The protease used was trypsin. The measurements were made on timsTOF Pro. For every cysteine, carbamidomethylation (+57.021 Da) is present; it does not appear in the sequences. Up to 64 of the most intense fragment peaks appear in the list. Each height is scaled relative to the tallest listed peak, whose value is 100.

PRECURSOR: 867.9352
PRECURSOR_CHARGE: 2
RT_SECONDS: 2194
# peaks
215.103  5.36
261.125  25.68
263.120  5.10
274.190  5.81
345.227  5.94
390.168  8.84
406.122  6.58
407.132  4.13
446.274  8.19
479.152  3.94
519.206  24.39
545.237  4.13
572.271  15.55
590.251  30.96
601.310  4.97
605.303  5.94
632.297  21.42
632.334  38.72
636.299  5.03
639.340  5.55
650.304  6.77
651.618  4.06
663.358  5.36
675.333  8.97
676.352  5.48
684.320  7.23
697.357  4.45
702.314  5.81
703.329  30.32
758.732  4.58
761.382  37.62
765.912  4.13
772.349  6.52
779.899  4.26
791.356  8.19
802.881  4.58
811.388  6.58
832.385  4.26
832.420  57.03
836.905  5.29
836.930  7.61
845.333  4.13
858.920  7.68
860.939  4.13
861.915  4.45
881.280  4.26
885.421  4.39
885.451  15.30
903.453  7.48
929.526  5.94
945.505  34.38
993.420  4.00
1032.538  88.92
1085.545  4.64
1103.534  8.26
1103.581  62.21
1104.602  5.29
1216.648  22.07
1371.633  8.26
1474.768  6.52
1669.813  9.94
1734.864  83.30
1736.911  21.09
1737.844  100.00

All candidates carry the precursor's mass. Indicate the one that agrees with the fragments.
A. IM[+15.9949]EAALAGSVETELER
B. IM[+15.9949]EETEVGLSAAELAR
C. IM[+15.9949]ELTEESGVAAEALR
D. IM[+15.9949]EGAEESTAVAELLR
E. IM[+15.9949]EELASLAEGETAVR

Result: E, IM[+15.9949]EELASLAEGETAVR.

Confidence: 99%
Identified fragments:
* 1032.54 = y10
* 1734.86 = p
* 1103.58 = y11
* 832.42 = y8
* 632.33 = y6
* 761.38 = y7
* 945.51 = y9
* 703.33 = b6
* 261.13 = b2
* 519.21 = b4
* 1216.65 = y12
* 632.30 = b5
* 885.45 = b8-18
* 390.17 = b3
* 1103.53 = b10
* 446.27 = y4
* 858.92 = p-18^2+
* 903.45 = b8
* 811.39 = y15^2+
* 772.35 = b7-18
* 345.23 = y3
* 274.19 = y2
* 639.34 = b6-64
* 1085.55 = y11-18
* 802.88 = y15-17^2+